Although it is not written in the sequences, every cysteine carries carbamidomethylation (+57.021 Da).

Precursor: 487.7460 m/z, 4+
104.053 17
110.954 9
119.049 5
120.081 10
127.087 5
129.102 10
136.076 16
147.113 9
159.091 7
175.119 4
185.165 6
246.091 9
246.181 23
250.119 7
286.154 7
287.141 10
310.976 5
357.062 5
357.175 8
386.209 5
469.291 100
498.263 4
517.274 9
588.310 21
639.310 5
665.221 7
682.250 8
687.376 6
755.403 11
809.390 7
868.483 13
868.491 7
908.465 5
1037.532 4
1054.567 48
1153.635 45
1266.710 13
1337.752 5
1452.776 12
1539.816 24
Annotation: imm M 104.053; y1-18 129.102; imm Y 136.076; y1 147.113; imm W 159.091; b2 246.091; y2 246.181; int(VW) 286.154; y4 498.263; b6-17 665.221; b6 682.250; y6 755.403; y7 868.491; y8-17 1037.532; y8 1054.567; y9 1153.635; y10 1266.710; y11 1337.752; y12 1452.776; y13 1539.816
Sequence: MNYSDAIVWLKEHDVK
Confidence in the match: firm
Chemical formula: C88H134N22O26S; Error: -0.6 ppm; Explained intensity: 54%; Backbone bonds with an ion: 12 of 15; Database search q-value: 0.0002; Source protein: Asparagine--tRNA ligase, cytoplasmic (NARS1, O43776); Position in protein: 391-406; Neutral mass: 1946.955 Da; Order taken from the database: M1-N2, K11-E12, H13-D14

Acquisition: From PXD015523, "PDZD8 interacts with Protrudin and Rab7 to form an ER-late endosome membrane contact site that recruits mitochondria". The origin of the sample is Homo sapiens. DSP-crosslinked HCT116 lysates; antibody pull-down on protein G magnetic beads, on-column trypsin digestion, C18 StageTips; 50 cm PepMap column, 140 min gradient, Q Exactive Plus, data-dependent top-10 HCD; MaxQuant/Andromeda peak lists. Experimental condition: strain: HCT116; material: cells; treatment: DSP crosslinking; extract: immunoprecipitation, on-bead tryptic digest. The protease here was trypsin. Mass spectrometer: Q Exactive Plus. The software merged each recognised isotope cluster into one peak at charge 1.